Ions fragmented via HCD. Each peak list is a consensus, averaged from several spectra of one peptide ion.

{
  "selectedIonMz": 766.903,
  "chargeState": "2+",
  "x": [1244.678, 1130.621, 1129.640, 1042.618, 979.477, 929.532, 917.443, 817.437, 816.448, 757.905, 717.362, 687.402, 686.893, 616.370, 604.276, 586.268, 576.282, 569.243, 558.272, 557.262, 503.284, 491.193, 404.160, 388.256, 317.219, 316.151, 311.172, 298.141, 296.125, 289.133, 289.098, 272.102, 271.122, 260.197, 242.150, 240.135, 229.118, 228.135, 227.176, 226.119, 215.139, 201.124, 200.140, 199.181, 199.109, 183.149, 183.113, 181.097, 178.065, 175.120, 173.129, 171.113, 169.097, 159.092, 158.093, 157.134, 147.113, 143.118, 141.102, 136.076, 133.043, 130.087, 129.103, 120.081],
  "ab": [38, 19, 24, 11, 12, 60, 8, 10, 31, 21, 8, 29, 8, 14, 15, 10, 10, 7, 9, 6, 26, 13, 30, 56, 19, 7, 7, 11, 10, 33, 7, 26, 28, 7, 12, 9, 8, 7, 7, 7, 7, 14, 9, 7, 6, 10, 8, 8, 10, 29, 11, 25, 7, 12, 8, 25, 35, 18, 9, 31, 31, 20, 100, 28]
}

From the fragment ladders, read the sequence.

With a charge of 2+, the precursor at m/z 766.903 amounts to 1531.791 Da as a neutral molecule.

Series: y; read from: C-terminus; start: water plus a proton (19.018):
y1 147.113: +128.095 = K
y2 260.197: +113.084 = L/I
y3 317.219: +57.022 = G
y4 388.256: +71.037 = A
y5 503.284: +115.028 = D
y6 616.370: +113.086 = L/I
y7 687.402: +71.032 = A
y8 816.448: +129.046 = E
y9 929.532: +113.084 = L/I
y10 1042.618: +113.086 = L/I
y11 1129.640: +87.022 = S
y12 1244.678: +115.038 = D
End of the y ladder to MH+: 288.12 = an unread stretch

b ladder from the N-terminus, baseline proton = 1.007:
b? 289.133: +288.126 = an unread stretch
b? 404.160: +115.027 = D
b? 491.193: +87.033 = S
b? 604.276: +113.083 = L/I
b? 717.362: +113.086 = L/I
b? 917.443: +200.081 = perhaps A + E, or C + P (order unknown)

Combined: (288.126 Da)DSLLEALDAGLK. These steps give only the mass of each gap. Read L as L or I.

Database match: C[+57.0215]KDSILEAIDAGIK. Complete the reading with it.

C[+57.0215]K accounts for the 288.126 gap (calc. 288.126).
Whole peptide: calculated 1531.792 Da, measured 1531.791.

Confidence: 0.99
Fragment matches: 147.113 (y1 +K), 260.197 (y2 +I), 317.219 (y3 +G), 388.256 (y4 +A), 503.284 (y5 +D), 616.370 (y6 +I), 687.402 (y7 +A), 816.448 (y8 +E), 929.532 (y9 +L), 1042.618 (y10 +I), 1129.640 (y11 +S), 1244.678 (y12 +D), 686.893 (y13(2+) +K), 289.133 (b2 +C[+57.0215]K), 404.160 (b3 +D), 491.193 (b4 +S), 604.276 (b5 +I), 717.362 (b6 +L), 917.443 (b8 +EA), 129.103 (y1-H2O), 130.087 (y1-NH3), 271.122 (b2-H2O), 586.268 (b5-H2O), 133.043 (a1), 576.282 (a5), 757.905 (p-H2O(2+)), 143.118 (internal GI-CO), 171.113 (internal GI), 173.129 (internal SI-CO), 183.113 (internal SI-H2O), 199.181 (internal IL-CO), 201.124 (internal SI), 227.176 (internal IL), 229.118 (internal ID), 242.150 (internal AGI), 298.141 (internal DSI-H2O), 316.151 (internal DSI)